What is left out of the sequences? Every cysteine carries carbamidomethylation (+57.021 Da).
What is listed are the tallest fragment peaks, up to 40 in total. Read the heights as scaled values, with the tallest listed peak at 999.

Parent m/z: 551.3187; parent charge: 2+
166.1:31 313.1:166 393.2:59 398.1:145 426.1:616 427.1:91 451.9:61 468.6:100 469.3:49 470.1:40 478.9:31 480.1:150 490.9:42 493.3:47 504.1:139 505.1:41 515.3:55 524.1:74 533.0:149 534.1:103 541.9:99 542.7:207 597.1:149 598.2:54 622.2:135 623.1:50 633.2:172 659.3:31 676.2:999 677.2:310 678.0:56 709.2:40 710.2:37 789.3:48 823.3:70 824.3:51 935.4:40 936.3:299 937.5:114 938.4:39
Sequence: IAQIPVSNLF [99%]
Modified residues: none
Precursor error: -0.1 ppm
Share of listed intensity explained: 65%
Bond coverage: 6 of 9
Termini: one end was not made by the enzyme
Stretches of unproven order: I1-Q3, P5-V6
Matched peaks: 166.1 is y1 | 313.1 is b3 | 393.2 is y3 | 398.1 is a4 | 426.1 is b4 | 427.1 is b4+i | 480.1 is y4 | 622.2 is b6 | 623.1 is b6+i | 659.3 is y6-NH3 | 676.2 is y6 | 677.2 is y6+i | 709.2 is b7 | 789.3 is y7 | 823.3 is b8 | 936.3 is b9 | 937.5 is b9+i

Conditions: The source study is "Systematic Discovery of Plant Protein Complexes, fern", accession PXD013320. The origin of the sample is Ceratopteris richardii. Enzyme: trypsin. Data were collected on Orbitrap Fusion. Low-resolution MS/MS; allow 0.5 m/z on fragment masses.